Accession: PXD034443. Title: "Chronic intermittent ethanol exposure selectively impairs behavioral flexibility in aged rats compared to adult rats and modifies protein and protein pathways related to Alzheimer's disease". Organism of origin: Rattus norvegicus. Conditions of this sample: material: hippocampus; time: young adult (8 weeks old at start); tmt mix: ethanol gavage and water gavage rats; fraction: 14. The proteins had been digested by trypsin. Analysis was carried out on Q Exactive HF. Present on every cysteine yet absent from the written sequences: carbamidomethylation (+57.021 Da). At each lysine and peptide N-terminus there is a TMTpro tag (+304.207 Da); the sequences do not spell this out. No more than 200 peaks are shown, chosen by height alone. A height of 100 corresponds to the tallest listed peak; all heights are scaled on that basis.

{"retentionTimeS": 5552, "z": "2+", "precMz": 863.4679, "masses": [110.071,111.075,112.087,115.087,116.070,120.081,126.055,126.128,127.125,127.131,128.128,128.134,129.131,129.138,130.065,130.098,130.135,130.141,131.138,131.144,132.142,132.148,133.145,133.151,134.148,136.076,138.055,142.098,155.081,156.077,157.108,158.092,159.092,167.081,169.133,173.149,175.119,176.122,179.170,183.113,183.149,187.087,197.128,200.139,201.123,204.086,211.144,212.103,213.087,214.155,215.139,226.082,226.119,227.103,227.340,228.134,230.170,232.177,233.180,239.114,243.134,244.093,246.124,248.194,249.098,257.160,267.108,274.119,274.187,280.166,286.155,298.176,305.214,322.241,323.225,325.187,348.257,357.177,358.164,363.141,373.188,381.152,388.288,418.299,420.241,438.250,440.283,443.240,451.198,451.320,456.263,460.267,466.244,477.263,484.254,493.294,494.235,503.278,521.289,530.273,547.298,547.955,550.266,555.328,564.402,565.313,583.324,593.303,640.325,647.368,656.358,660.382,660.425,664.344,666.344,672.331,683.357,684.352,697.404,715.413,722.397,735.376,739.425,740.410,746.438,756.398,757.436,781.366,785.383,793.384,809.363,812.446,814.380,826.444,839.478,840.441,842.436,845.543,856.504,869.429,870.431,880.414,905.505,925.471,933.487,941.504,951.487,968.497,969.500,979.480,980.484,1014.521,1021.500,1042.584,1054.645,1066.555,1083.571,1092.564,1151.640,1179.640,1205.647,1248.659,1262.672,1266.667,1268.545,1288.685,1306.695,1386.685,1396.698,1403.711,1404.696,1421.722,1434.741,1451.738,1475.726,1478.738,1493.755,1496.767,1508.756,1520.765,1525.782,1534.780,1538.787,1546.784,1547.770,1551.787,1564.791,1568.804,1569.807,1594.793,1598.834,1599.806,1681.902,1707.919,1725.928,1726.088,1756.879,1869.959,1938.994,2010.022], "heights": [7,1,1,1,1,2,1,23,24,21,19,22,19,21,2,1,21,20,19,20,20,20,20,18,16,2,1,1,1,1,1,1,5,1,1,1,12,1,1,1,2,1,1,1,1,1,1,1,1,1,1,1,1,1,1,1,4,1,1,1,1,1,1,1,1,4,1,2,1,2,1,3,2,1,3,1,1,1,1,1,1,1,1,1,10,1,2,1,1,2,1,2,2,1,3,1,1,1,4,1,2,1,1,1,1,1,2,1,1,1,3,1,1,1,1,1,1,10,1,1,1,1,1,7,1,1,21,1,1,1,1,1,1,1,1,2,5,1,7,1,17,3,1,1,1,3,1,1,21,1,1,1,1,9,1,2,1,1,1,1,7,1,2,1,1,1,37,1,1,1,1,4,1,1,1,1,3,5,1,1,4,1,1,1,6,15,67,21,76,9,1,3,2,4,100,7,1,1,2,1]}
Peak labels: p at 1725.928 | y10 at 1306.695 | reporter at 127.125 | reporter at 126.128 | reporter at 128.134 | b5 at 969.500 | reporter at 130.135 | reporter at 127.131 | y6 at 757.436 | reporter at 129.138 | reporter at 130.141 | reporter at 133.145 | reporter at 131.144 | reporter at 132.148 | reporter at 132.142 | reporter at 128.128 | reporter at 131.138 | reporter at 129.131 | reporter at 133.151 | b4 at 870.431 | reporter at 134.148 | y1 at 175.119 | b3 at 684.352 | b1 at 420.241 | y8 at 1042.584 | y9 at 1205.647 | y6-NH3 at 740.410 | y7 at 856.504 | a4 at 842.436 | W immonium at 159.092 | b2 at 521.289 | y2-NH3 at 257.160 | a3 at 656.358 | internal PIS at 298.176 | a5 at 941.504 | internal PISW at 484.254 | y4 at 547.298 | intact tag at 305.214 | Y immonium at 136.076 | internal PISWV at 583.324 | internal PIS-H2O at 280.166 | b6 at 1066.555 | y3 at 460.267 | y4-NH3 at 530.273 | y3-NH3 at 443.240 | b7 at 1179.640 | b8 at 1266.667 | y10-H2O at 1288.685 | y1-NH3 at 158.092 | y2 at 274.187 | y7-NH3 at 839.478 | b3-H2O at 666.344 | a2 at 493.294 | b8-H2O at 1248.659 | internal SWV at 373.188 | internal TYW at 451.198 | y5 at 660.382 | y6-H2O at 739.425 | internal TYWV at 550.266 | R-NH3 immonium at 112.087 | b5-H2O at 951.487 | b2-H2O at 503.278 | y1-H2O at 157.108 | b9-H2O at 1434.741 | y1 13C at 176.122 | a7 at 1151.640
Call: DTYWVPISWVR 0.99
Molecular formula: C77[13C]7H121N17[15N]2O20
Monoisotopic mass: 1724.9211 Da
Share of listed intensity explained: 66%
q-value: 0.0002
Protein: MAGUK p55 subfamily member 3 (Mpp3, O88954)
Position in protein: 575-585
Precursor neutral mass: 1724.921 Da